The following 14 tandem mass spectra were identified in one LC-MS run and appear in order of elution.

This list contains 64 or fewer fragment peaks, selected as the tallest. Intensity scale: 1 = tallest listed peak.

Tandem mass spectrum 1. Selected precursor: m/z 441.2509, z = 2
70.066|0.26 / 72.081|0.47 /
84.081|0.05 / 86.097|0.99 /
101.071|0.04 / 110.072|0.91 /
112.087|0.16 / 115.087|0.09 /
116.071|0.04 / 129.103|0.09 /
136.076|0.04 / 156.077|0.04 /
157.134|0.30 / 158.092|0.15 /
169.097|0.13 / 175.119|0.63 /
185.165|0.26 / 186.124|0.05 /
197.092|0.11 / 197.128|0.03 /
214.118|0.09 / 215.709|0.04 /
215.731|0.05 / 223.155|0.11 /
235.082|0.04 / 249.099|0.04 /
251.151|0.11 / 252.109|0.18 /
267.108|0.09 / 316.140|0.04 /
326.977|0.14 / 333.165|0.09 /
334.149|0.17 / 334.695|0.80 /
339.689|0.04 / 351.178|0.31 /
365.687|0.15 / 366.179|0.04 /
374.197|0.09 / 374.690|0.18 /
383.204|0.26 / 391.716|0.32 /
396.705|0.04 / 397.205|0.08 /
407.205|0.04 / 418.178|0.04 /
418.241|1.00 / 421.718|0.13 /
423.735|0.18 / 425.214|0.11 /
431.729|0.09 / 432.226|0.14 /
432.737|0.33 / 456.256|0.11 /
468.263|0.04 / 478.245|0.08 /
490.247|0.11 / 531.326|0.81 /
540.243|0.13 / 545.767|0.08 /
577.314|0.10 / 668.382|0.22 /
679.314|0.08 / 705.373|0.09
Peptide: VNHLGSVR (confident, 99%)
Precursor mass error: -0.7 ppm
Bond coverage: 5 of 7
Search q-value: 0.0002
Organism: Frankia alni
Fragment annotation: 72.081 [immonium V] | 86.097 [immonium L/I] | 110.072 [immonium H] | 112.087 [immonium R-NH3] | 158.092 [y1-NH3] | 175.119 [y1] | 186.124 [a2] | 197.092 [b2-NH3] | 214.118 [b2] | 223.155 [int(HL-CO)] | 251.151 [int(HL)] | 252.109 [int(NH)] | 333.165 [b3-H2O] | 334.149 [b3-NH3] | 334.695 [y6++] | 351.178 [b3] | 383.204 [y7-NH3++] | 391.716 [y7++] | 418.241 [y4] | 432.737 [precursor-NH3++] | 531.326 [y5] | 668.382 [y6]

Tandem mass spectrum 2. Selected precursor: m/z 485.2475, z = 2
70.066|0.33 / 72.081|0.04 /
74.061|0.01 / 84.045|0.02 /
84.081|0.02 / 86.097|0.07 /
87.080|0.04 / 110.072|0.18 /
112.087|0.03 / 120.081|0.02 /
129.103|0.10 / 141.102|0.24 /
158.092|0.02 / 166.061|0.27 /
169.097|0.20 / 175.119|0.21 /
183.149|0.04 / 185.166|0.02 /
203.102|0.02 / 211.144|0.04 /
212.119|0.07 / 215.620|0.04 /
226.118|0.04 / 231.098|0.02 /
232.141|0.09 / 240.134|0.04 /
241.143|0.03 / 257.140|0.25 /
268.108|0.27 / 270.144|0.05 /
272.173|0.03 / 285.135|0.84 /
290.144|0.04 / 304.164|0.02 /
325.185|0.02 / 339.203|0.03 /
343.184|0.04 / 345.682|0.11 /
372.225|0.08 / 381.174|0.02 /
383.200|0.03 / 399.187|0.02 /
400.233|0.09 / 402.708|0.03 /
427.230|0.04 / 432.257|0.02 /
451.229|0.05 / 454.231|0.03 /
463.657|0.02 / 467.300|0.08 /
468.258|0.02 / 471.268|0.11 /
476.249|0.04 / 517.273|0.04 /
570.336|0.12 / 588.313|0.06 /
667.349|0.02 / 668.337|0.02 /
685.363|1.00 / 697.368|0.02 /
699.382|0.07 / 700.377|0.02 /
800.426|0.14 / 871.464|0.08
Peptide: FHPAGVEGR (confident, 99%)
Precursor mass error: -2.4 ppm
Bond coverage: 5 of 8
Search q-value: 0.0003
Organism: Frankia alni
Fragment annotation: 70.066 [immonium P] | 72.081 [immonium V] | 84.045 [immonium E-H2O] | 110.072 [immonium H] | 112.087 [immonium R-NH3] | 120.081 [immonium F] | 141.102 [int(PA-CO)] | 158.092 [y1-NH3] | 169.097 [int(PA)] | 175.119 [y1] | 226.118 [int(PAG)] | 232.141 [y2] | 257.140 [a2] | 285.135 [b2] | 325.185 [int(PAGV)] | 343.184 [y7++] | 402.708 [y8-H2O++] | 454.231 [int(PAGVE)] | 517.273 [y5] | 588.313 [y6] | 667.349 [y7-H2O] | 668.337 [y7-NH3] | 685.363 [y7]

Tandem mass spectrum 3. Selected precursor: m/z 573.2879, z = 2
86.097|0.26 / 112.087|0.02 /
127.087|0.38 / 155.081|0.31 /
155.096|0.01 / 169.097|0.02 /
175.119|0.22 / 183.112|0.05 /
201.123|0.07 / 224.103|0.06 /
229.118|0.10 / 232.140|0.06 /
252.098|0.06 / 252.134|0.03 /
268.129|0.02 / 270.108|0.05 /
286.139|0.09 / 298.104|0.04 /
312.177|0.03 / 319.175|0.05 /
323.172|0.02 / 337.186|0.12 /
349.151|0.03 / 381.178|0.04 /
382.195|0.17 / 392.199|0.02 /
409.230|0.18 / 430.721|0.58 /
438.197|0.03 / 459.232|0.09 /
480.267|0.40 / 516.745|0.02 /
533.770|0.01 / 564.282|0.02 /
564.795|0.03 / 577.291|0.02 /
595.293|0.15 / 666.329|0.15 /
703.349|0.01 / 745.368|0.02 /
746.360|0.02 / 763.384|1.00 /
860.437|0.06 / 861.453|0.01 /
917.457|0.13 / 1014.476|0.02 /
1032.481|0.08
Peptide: LDGPPADAPHR (confident, 99%)
Precursor mass error: -1.1 ppm
Bond coverage: 10 of 10
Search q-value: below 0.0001
Organism: Frankia alni
Fragment annotation: 86.097 [immonium L/I] | 112.087 [immonium R-NH3] | 127.087 [int(GP-CO)] | 155.081 [int(GP)] | 169.097 [int(PA)] | 175.119 [y1] | 201.123 [a2] | 229.118 [b2] | 252.134 [int(GPP)] | 268.129 [b3-H2O] | 270.108 [int(DGP)] | 286.139 [b3] | 312.177 [y2] | 323.172 [int(GPPA)] | 381.178 [int(PPAD)] | 382.195 [y7++] | 392.199 [y3-NH3] | 409.230 [y3] | 430.721 [y8++] | 459.232 [y9++] | 480.267 [y4] | 516.745 [y10++] | 564.282 [precursor-H2O++] | 595.293 [y5] | 666.329 [y6] | 745.368 [y7-H2O] | 746.360 [y7-NH3] | 763.384 [y7] | 860.437 [y8] | 917.457 [y9] | 1014.476 [y10-H2O] | 1032.481 [y10]

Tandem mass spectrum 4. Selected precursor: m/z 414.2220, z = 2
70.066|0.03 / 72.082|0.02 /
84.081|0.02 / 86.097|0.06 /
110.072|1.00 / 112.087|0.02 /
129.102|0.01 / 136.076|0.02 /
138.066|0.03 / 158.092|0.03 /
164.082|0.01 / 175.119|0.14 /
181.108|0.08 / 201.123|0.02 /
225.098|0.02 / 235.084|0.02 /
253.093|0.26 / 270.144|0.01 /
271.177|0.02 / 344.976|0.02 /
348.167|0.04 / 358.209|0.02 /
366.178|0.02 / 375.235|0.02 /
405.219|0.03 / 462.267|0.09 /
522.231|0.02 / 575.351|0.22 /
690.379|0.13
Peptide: HDLSSLR (confident, 99%)
Precursor mass error: -0.3 ppm
Bond coverage: 5 of 6
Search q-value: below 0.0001
Organism: Frankia alni
Fragment annotation: 86.097 [immonium L/I] | 110.072 [immonium H] | 112.087 [immonium R-NH3] | 158.092 [y1-NH3] | 175.119 [y1] | 201.123 [int(LS)] | 225.098 [a2] | 235.084 [b2-H2O] | 253.093 [b2] | 271.177 [y2-NH3] | 348.167 [b3-H2O] | 358.209 [y3-NH3] | 366.178 [b3] | 375.235 [y3] | 405.219 [precursor-H2O++] | 462.267 [y4] | 522.231 [b5-H2O] | 575.351 [y5] | 690.379 [y6]

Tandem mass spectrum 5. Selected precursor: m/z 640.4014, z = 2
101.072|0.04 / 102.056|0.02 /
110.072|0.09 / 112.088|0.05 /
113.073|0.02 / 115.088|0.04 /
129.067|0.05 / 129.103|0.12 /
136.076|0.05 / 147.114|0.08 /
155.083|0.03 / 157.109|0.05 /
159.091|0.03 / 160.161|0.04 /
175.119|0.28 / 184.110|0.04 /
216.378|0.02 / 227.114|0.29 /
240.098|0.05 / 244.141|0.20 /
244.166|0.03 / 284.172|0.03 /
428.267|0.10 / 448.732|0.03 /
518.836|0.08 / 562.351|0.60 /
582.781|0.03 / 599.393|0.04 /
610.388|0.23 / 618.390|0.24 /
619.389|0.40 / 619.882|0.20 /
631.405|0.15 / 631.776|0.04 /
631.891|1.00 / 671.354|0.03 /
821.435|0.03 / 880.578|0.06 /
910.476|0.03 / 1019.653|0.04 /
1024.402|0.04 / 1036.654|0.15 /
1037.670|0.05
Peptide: SRPAIRPTLLR (fairly confident, 90%)
Precursor mass error: -0.1 ppm
Bond coverage: 3 of 10
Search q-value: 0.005
Organism: Frankia alni
Fragment annotation: 112.088 [immonium R-NH3] | 157.109 [y1-H2O] | 175.119 [y1] | 227.114 [b2-NH3] | 244.141 [b2] | 518.836 [y9++] | 599.393 [y5] | 631.891 [precursor-NH3++]

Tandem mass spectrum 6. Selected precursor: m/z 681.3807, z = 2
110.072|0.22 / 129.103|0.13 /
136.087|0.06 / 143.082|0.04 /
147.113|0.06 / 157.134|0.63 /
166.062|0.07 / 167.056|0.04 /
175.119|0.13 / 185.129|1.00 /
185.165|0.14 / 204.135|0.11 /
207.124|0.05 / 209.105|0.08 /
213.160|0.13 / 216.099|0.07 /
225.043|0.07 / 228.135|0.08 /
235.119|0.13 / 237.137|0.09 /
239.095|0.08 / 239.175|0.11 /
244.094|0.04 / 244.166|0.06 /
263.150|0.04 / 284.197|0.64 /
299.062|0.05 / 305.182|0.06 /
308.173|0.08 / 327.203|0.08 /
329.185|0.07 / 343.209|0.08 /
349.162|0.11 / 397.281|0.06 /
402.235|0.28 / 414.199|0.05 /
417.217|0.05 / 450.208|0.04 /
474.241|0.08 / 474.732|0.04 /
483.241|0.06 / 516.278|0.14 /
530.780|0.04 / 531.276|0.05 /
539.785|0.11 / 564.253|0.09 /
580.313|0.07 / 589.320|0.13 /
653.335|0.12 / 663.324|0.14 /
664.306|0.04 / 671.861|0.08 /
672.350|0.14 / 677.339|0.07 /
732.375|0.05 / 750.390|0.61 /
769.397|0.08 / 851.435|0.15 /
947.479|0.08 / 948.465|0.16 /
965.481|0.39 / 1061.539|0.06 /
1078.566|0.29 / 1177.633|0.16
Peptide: AIVLNTPHNPTGK (confident, 99%)
Precursor mass error: +0.4 ppm
Bond coverage: 11 of 12
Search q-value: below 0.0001
Organism: Frankia alni
Fragment annotation: 110.072 [immonium H] | 129.103 [y1-H2O] | 147.113 [y1] | 157.134 [a2] | 185.129 [b2] | 185.165 [int(IV-CO)] | 204.135 [y2] | 207.124 [int(PH-CO)] | 213.160 [int(IV)] | 216.099 [int(NT)] | 228.135 [int(LN)] | 235.119 [int(PH)] | 284.197 [b3] | 305.182 [y3] | 327.203 [int(VLN)] | 329.185 [int(LNT)] | 349.162 [int(PHN)] | 397.281 [b4] | 402.235 [y4] | 417.217 [y8-H2O++] | 450.208 [int(NTPH)] | 474.241 [y9-H2O++] | 474.732 [y9-NH3++] | 483.241 [y9++] | 516.278 [y5] | 530.780 [y10-H2O++] | 531.276 [y10-NH3++] | 539.785 [y10++] | 580.313 [y11-H2O++] | 589.320 [y11++] | 653.335 [y6] | 732.375 [y7-H2O] | 750.390 [y7] | 851.435 [y8] | 947.479 [y9-H2O] | 965.481 [y9] | 1061.539 [y10-NH3] | 1078.566 [y10] | 1177.633 [y11]

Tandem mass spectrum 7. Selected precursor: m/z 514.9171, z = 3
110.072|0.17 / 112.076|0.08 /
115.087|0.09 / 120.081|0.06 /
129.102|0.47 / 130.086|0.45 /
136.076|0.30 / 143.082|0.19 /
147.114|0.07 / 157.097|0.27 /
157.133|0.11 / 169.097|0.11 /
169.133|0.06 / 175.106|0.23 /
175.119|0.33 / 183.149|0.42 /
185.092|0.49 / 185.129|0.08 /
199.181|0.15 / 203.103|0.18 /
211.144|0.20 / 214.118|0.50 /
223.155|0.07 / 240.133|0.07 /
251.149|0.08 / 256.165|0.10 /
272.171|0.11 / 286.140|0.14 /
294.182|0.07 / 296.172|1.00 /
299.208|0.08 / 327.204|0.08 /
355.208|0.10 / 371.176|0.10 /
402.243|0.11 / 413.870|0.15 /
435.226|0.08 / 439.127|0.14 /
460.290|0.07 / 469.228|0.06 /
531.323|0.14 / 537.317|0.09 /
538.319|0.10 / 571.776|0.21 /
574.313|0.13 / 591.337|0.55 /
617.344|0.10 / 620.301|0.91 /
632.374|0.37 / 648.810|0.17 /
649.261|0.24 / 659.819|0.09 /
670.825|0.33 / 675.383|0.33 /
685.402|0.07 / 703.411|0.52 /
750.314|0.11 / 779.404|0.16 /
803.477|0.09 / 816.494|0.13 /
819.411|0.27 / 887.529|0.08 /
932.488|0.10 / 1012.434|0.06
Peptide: TTTPLC(cam)YDPYRR (fairly confident, 90%)
Precursor mass error: -0.1 ppm
Bond coverage: 5 of 11
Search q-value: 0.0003
Organism: Frankia alni
Fragment annotation: 136.076 [immonium Y] | 175.106 [a2] | 175.119 [y1] | 185.092 [b2-H2O] | 203.103 [b2] | 286.140 [b3-H2O] | 296.172 [y4++] | 371.176 [int(PLC(cam))] | 413.870 [y9+++] | 439.127 [int(C(cam)YD)] | 571.776 [y8++] | 574.313 [y4-NH3] | 591.337 [y4] | 620.301 [y9++] | 649.261 [int(PLC(cam)YD)] | 670.825 [y10++] | 1012.434 [y7-NH3]
Apparently also in the isolation window: AAALATATALR/2 at m/z 515.31, with 143.082 [b2] | 214.118 [b3] | 327.204 [b4] | 460.290 [y4] | 531.323 [y5] | 632.374 [y6] | 703.411 [y7] | 816.494 [y8] | 887.529 [y9]

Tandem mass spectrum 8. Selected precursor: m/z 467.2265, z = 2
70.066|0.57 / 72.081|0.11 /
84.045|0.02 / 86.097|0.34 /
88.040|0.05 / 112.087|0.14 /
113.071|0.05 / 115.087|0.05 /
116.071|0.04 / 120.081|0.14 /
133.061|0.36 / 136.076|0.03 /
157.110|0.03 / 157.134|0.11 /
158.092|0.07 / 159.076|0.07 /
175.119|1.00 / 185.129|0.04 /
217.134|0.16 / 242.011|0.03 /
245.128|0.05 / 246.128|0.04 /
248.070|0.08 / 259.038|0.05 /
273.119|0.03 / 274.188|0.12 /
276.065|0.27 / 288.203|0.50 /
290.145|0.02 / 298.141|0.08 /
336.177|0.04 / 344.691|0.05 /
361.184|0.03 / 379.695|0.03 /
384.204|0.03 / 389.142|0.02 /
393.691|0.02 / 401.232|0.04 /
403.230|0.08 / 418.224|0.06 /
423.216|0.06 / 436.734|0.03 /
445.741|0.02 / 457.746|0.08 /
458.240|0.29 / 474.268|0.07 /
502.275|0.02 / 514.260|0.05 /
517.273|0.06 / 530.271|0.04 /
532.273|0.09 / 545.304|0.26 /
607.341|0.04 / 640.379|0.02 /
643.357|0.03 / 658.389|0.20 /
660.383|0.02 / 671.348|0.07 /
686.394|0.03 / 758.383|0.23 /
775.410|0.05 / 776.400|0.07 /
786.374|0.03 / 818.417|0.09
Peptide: DC(cam)LAADLR (confident, 99%)
Precursor mass error: -0.1 ppm
Bond coverage: 7 of 7
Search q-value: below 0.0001
Organism: Frankia alni
Fragment annotation: 86.097 [immonium L/I] | 88.040 [a1] | 112.087 [immonium R-NH3] | 157.110 [y1-H2O] | 157.134 [int(LA-CO)] | 158.092 [y1-NH3] | 175.119 [y1] | 185.129 [int(LA)] | 248.070 [a2] | 276.065 [b2] | 288.203 [y2] | 403.230 [y3] | 474.268 [y4] | 545.304 [y5] | 640.379 [y6-H2O] | 658.389 [y6] | 818.417 [y7]

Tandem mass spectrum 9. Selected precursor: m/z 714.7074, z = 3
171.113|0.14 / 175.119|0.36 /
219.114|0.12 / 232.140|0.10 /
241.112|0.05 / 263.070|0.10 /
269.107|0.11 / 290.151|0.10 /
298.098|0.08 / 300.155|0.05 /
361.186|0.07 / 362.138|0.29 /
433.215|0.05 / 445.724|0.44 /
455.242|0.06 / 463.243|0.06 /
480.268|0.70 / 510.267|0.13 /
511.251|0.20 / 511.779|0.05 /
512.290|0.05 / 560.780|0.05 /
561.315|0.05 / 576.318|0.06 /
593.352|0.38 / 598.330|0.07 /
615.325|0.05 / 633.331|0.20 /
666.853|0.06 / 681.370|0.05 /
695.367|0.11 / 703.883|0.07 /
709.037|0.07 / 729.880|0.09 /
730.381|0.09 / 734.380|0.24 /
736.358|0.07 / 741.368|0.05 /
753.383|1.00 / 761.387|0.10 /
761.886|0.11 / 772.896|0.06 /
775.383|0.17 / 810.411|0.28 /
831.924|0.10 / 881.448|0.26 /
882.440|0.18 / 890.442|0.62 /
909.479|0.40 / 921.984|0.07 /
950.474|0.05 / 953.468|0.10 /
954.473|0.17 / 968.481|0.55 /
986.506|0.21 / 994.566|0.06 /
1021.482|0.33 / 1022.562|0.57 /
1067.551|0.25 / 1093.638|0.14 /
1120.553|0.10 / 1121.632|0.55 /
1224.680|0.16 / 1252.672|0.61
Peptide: AVEAARPDVLVMHC(cam)LPAHR (confident, 99%)
Precursor mass error: +0.8 ppm
Bond coverage: 12 of 18
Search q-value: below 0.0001
Organism: Frankia alni
Fragment annotation: 171.113 [b2] | 175.119 [y1] | 241.112 [int(MH-CO)] | 269.107 [int(MH)] | 298.098 [int(HC(cam))] | 300.155 [b3] | 445.724 [y7++] | 455.242 [b9++] | 463.243 [y4-NH3] | 480.268 [y4] | 560.780 [y9++] | 561.315 [b11++] | 593.352 [y5] | 598.330 [b6] | 666.853 [y11++] | 695.367 [b13++] | 709.037 [precursor-NH3+++] | 736.358 [y6-NH3] | 753.383 [y6] | 772.896 [y13++] | 775.383 [b14++] | 810.411 [b8] | 831.924 [b15++] | 890.442 [y7] | 909.479 [b9] | 921.984 [y16++] | 986.506 [y17++] | 994.566 [a10] | 1021.482 [y8] | 1022.562 [b10] | 1093.638 [a11] | 1120.553 [y9] | 1121.632 [b11] | 1224.680 [a12] | 1252.672 [b12]
Apparently also in the isolation window: VDM(ox)VSFTGSTGVGR/2 at m/z 714.84, with 232.140 [y2] | 362.138 [b3] | 633.331 [y7] | 734.380 [y8] | 881.448 [y9] | 968.481 [y10] | 1067.551 [y11]

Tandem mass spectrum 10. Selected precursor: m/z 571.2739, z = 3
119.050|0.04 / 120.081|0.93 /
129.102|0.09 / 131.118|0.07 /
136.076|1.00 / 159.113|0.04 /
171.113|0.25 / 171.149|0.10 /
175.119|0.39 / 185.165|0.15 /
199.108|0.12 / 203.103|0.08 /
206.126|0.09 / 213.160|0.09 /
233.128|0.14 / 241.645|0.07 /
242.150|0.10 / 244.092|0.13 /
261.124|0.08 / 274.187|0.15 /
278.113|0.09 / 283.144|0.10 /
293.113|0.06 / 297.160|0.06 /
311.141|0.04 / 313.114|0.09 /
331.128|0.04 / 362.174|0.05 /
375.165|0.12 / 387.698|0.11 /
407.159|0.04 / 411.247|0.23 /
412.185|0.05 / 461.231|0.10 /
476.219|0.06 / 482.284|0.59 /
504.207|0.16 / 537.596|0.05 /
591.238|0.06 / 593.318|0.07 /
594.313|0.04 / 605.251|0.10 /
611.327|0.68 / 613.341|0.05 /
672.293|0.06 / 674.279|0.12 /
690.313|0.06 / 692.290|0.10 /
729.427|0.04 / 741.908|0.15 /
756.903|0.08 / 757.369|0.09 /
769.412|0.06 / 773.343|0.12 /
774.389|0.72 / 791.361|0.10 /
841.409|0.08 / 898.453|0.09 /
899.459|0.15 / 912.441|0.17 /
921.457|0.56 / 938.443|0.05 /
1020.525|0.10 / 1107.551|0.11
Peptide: TPYNESVFYEAHVR (confident, 99%)
Precursor mass error: -0.2 ppm
Bond coverage: 13 of 13
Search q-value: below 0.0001
Organism: Frankia alni
Fragment annotation: 120.081 [immonium F] | 136.076 [immonium Y] | 171.113 [a2] | 175.119 [y1] | 199.108 [b2] | 206.126 [y3++] | 233.128 [y4-NH3++] | 241.645 [y4++] | 244.092 [int(NE)] | 261.124 [int(PY)] | 274.187 [y2] | 278.113 [int(YN)] | 283.144 [int(FY-CO)] | 293.113 [int(YE)] | 297.160 [y5-H2O++] | 311.141 [int(FY)] | 313.114 [int(NES-H2O)] | 331.128 [int(NES)] | 362.174 [b3] | 375.165 [int(PYN)] | 387.698 [y6++] | 407.159 [int(YNE)] | 411.247 [y3] | 461.231 [y7++] | 476.219 [b4] | 482.284 [y4] | 504.207 [int(PYNE)] | 537.596 [y13+++] | 591.238 [int(PYNES)] | 593.318 [y5-H2O] | 605.251 [b5] | 611.327 [y5] | 674.279 [b6-H2O] | 690.313 [int(PYNESV)] | 692.290 [b6] | 773.343 [b7-H2O] | 774.389 [y6] | 791.361 [b7] | 921.457 [y7] | 1020.525 [y8] | 1107.551 [y9]

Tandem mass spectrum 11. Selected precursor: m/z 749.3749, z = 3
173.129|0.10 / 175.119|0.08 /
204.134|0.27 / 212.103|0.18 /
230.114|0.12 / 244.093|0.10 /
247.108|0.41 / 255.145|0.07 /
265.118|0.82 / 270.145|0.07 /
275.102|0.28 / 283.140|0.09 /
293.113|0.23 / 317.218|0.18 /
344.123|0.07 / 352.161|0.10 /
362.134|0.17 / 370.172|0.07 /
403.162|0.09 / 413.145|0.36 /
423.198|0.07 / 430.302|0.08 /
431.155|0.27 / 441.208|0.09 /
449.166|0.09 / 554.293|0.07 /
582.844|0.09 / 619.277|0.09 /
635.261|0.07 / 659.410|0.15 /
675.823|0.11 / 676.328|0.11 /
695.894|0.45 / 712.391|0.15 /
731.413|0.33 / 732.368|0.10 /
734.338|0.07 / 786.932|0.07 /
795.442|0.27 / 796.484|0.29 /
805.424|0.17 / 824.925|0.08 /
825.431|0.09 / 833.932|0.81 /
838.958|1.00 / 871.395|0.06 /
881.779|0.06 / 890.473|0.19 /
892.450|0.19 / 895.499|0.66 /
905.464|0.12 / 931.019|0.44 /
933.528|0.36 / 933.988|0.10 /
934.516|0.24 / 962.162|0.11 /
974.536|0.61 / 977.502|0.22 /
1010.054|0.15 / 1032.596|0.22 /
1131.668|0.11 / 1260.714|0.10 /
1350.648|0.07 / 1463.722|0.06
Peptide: EYSSLGGEYEVVHHTQLLGK (confident, 99%)
Precursor mass error: +0.6 ppm
Bond coverage: 14 of 19
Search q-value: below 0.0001
Organism: Frankia alni
Fragment annotation: 204.134 [y2] | 244.093 [int(GGE)] | 265.118 [a2] | 275.102 [b2-H2O] | 293.113 [b2] | 317.218 [y3] | 362.134 [b3-H2O] | 430.302 [y4] | 449.166 [b4-H2O] | 619.277 [b6-H2O] | 659.410 [y6] | 712.391 [y12++] | 805.424 [y14++] | 824.925 [y15-H2O++] | 825.431 [y15-H2O++ isotope] | 833.932 [y15++] | 890.473 [y16++] | 933.528 [y8] | 933.988 [y17++] | 977.502 [y18++] | 1032.596 [y9] | 1131.668 [y10] | 1260.714 [y11]

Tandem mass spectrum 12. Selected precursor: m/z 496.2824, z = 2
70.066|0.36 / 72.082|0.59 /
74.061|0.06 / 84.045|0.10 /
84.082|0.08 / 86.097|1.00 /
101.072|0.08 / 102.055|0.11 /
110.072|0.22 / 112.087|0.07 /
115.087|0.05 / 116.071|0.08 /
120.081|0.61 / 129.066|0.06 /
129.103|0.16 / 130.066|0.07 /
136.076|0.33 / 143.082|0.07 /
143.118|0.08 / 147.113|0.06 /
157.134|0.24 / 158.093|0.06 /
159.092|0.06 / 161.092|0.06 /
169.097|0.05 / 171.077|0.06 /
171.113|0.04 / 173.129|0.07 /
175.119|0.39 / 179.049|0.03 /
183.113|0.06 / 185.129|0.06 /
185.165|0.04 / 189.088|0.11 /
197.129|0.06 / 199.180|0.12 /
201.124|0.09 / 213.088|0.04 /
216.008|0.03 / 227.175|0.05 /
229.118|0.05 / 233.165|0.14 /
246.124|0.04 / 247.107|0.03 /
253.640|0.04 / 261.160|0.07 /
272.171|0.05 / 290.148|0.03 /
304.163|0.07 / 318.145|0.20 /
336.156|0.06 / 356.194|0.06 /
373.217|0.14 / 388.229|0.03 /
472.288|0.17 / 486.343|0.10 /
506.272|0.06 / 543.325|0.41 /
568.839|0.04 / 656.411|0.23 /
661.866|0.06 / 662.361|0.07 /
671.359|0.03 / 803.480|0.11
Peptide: STFLAVPTR (confident, 99%)
Precursor mass error: +0.4 ppm
Bond coverage: 6 of 8
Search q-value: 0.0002
Organism: Frankia alni
Fragment annotation: 70.066 [immonium P] | 72.082 [immonium V] | 74.061 [immonium T] | 86.097 [immonium L/I] | 112.087 [immonium R-NH3] | 120.081 [immonium F] | 143.118 [int(AV-CO)] | 157.134 [int(LA-CO)] | 158.093 [y1-NH3] | 161.092 [a2] | 171.077 [b2-H2O] | 171.113 [int(AV)] | 175.119 [y1] | 185.129 [int(LA)] | 189.088 [b2] | 197.129 [int(VP)] | 233.165 [int(FL-CO)] | 261.160 [int(FL)] | 318.145 [b3-H2O] | 336.156 [b3] | 356.194 [y3-NH3] | 373.217 [y3] | 472.288 [y4] | 543.325 [y5] | 656.411 [y6] | 803.480 [y7]

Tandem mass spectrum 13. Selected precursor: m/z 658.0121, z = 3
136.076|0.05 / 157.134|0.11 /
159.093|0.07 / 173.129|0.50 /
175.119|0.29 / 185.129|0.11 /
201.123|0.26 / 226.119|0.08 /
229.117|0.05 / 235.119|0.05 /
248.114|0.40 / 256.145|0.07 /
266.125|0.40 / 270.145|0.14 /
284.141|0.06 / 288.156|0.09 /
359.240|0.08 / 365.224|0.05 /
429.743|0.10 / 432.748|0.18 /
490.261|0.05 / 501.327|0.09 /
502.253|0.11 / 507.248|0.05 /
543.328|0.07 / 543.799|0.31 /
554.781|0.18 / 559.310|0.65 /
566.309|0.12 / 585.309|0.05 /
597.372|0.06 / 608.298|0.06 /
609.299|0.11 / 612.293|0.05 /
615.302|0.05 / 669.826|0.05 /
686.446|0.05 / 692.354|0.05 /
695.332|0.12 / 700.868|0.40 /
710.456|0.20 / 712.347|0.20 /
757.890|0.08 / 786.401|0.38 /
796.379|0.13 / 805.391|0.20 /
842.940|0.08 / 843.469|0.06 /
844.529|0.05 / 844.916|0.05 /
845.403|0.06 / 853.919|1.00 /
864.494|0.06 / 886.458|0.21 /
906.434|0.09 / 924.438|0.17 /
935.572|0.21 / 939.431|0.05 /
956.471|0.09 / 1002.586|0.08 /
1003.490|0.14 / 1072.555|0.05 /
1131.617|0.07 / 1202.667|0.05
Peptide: SLSIGNPADGPYALDVARR (confident, 99%)
Precursor mass error: -1.5 ppm
Bond coverage: 9 of 18
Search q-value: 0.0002
Organism: Frankia alni
Fragment annotation: 136.076 [immonium Y] | 173.129 [a2] | 175.119 [y1] | 201.123 [b2] | 270.145 [b3-H2O] | 288.156 [b3] | 365.224 [y6++] | 501.327 [y4] | 559.310 [y10++] | 692.354 [y13-NH3++] | 700.868 [y13++] | 757.890 [y14++] | 786.401 [y15++] | 842.940 [y16++] | 886.458 [y17++]
Apparently also in the isolation window: RLEVVLPAGLGATSTSSASR/3 at m/z 658.03, with 597.372 [b5] | 608.298 [y6] | 695.332 [y7] | 710.456 [b6] | 796.379 [y8] | 924.438 [y10] | 935.572 [b9]

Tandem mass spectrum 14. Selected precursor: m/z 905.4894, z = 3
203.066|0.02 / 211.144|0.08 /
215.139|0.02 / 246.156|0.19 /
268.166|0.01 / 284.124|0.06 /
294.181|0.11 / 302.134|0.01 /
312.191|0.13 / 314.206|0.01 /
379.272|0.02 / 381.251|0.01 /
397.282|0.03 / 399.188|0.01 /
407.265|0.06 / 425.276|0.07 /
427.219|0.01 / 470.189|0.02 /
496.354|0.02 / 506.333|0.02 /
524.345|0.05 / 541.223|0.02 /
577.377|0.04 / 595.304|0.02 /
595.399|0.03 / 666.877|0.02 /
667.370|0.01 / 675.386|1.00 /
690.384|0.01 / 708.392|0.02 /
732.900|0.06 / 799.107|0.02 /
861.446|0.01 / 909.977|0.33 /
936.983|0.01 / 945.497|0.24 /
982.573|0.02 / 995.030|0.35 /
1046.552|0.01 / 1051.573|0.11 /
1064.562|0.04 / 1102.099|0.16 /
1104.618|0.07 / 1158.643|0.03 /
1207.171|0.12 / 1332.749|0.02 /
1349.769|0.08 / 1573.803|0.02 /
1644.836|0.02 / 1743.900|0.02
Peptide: DSVPLTIVAPAADDPPRGGVVVVQDAR (fairly confident, 90%)
Precursor mass error: +2.4 ppm
Bond coverage: 12 of 26
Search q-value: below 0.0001
Organism: Frankia alni
Fragment annotation: 203.066 [b2] | 211.144 [int(PL)] | 215.139 [int(LT)] | 246.156 [y2] | 268.166 [int(VAP)] | 284.124 [b3-H2O] | 294.181 [int(PLT-H2O)] | 302.134 [b3] | 312.191 [int(PLT)] | 314.206 [int(TIV)] | 381.251 [int(IVAP)] | 397.282 [int(VVVV)] | 399.188 [b4] | 425.276 [int(PLTI)] | 470.189 [int(PAADD)] | 524.345 [int(PLTIV)] | 595.304 [b6-H2O] | 666.877 [y13-NH3++] | 675.386 [y13++] | 708.392 [b7-H2O] | 732.900 [y14++] | 861.446 [y17++] | 909.977 [y18++] | 936.983 [y19-NH3++] | 945.497 [y19++] | 995.030 [y20++] | 1051.573 [y21++] | 1102.099 [y22++] | 1158.643 [y23++] | 1207.171 [y24++] | 1332.749 [y13-NH3] | 1349.769 [y13]

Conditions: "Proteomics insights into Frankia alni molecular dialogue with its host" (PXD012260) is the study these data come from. Organism(s): Frankia alni ACN14a. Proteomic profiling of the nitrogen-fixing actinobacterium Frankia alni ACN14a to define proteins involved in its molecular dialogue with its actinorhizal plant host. Experimental condition: strain: ACN14a. The proteins underwent trypsin digestion. The data come from Q Exactive.